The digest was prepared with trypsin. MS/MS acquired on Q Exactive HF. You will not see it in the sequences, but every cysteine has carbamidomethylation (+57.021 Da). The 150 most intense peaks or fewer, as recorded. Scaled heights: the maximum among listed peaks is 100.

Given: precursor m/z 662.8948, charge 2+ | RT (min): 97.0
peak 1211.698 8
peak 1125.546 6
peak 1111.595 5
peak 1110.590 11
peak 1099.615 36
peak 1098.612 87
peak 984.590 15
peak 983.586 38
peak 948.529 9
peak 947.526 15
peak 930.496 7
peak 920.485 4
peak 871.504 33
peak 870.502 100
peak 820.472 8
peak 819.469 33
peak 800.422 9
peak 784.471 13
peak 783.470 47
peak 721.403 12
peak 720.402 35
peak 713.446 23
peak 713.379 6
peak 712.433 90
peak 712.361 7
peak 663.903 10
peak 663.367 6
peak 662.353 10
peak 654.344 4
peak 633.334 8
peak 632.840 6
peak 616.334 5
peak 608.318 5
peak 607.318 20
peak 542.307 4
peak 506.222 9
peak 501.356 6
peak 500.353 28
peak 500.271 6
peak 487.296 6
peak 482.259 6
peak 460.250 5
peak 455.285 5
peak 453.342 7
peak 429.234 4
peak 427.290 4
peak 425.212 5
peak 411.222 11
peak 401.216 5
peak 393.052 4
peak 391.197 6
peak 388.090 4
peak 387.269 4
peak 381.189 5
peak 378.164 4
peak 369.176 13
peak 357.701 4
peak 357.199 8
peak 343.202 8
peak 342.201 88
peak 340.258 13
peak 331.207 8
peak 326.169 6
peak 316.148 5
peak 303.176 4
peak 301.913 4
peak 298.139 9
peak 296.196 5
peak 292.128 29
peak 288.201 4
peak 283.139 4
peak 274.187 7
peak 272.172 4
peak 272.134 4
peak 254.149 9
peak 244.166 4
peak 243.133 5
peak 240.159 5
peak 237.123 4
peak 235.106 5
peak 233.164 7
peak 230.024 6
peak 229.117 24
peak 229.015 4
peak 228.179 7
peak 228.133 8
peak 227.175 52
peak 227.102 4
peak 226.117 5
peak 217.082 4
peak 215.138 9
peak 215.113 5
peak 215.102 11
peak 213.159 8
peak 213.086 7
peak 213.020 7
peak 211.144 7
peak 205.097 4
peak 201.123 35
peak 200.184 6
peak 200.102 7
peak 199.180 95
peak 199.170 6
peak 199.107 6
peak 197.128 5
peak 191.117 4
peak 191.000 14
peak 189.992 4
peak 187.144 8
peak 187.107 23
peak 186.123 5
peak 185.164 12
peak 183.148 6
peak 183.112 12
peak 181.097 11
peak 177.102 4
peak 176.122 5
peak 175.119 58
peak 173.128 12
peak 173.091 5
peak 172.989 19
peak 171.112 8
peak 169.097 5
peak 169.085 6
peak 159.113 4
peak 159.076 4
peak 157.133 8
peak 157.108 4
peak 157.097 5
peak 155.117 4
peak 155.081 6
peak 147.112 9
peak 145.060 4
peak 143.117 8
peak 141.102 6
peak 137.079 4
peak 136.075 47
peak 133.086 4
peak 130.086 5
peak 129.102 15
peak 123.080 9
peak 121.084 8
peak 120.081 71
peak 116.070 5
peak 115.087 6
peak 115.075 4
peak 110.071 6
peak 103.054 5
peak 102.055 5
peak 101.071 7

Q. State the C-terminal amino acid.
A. R = arginine.

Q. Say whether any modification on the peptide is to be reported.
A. None.

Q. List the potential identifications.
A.
  LLDLSAPDIIVR (99%)

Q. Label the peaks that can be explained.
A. 141.102 (int(AP-28)) | 157.108 (y1-18) | 159.076 (int(SA)) | 169.097 (int(AP)) | 173.128 (int(LS-28)) | 175.119 (y1) | 176.122 (y1 iso1) | 183.112 (int(LS-18)) | 185.164 (int(IV-28)) | 199.180 (a2) | 200.184 (a2 iso1) | 201.123 (int(LS)) | 213.086 (int(PD)) | 213.159 (int(IV)) | 227.175 (b2) | 228.179 (b2 iso1) | 229.117 (int(LD)) | 274.187 (y2) | 298.139 (int(DLS-18)) | 316.148 (int(DLS)) | 326.169 (int(PDI)) | 342.201 (b3) | 343.202 (b3 iso1) | 387.269 (y3) | 427.290 (a4) | 429.234 (int(LDLS)) | 455.285 (b4) | 500.353 (y4) | 501.356 (y4 iso1) | 712.433 (y6) | 783.470 (y7) | 784.471 (y7 iso1) | 870.502 (y8) | 871.504 (y8 iso1) | 983.586 (y9) | 984.590 (y9 iso1) | 1098.612 (y10) | 1099.615 (y10 iso1) | 1211.698 (y11)